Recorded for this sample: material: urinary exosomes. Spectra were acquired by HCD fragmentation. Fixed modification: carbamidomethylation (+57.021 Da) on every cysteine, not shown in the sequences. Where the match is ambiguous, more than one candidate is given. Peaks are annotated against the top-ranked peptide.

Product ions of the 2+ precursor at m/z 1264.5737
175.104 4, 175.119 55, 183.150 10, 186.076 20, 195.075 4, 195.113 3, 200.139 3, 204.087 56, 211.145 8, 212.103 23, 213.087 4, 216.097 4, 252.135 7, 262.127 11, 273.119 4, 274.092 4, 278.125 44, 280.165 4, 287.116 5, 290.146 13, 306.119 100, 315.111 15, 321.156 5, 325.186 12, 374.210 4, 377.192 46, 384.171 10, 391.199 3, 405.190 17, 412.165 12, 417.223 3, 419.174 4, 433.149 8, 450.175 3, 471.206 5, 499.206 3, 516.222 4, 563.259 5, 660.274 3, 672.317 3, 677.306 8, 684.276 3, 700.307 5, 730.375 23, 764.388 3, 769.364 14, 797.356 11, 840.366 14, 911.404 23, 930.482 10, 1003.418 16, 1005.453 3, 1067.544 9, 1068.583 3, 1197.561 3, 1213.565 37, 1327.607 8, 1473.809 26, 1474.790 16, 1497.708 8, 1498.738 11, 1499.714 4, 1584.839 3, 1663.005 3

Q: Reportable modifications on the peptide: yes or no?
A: Yes, list cyclisation to pyroglutamate on the N-terminus.

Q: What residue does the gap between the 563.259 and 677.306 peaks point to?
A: Delta = 114.047; match: asparagine (N) (residue mass 114.043).

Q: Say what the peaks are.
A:
- y1 +R, 175.12
- y2 +D, 290.15
- y3 +C, 450.18
- y4 +L, 563.26
- y5 +N, 677.31
- y6 +Y, 840.37
- y9 +PLY, 1213.57
- y10 +N, 1327.61
- y12 +GL, 1497.71
- b3 +(pyro)-QGH, 306.12
- b4 +V, 405.19
- y2-NH3, 273.12
- y3-NH3, 433.15
- y5-NH3, 660.27
- a3, 278.13
- a4, 377.19
- internal PL-CO, 183.15
- internal PP, 195.11
- internal PL, 211.15
- internal NP, 212.10
- internal SQ, 216.10
- internal PPG, 252.14
- internal PGC, 315.11
- internal LNP, 325.19
- internal PLY, 374.21
- internal YNL, 391.20
- internal PPGC, 412.17

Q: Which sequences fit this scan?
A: (pyro)-QGHVPPGCSQGLNPLYYNLCDR, probability 0.99

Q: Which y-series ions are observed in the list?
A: y1, y2, y3, y4, y5, y6, y9, y10 and y12.

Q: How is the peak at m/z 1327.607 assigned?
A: The ion y10 gives the peak at m/z 1327.607; it corresponds to the last 10 residues (NPLYYNLCDR), charge 1+.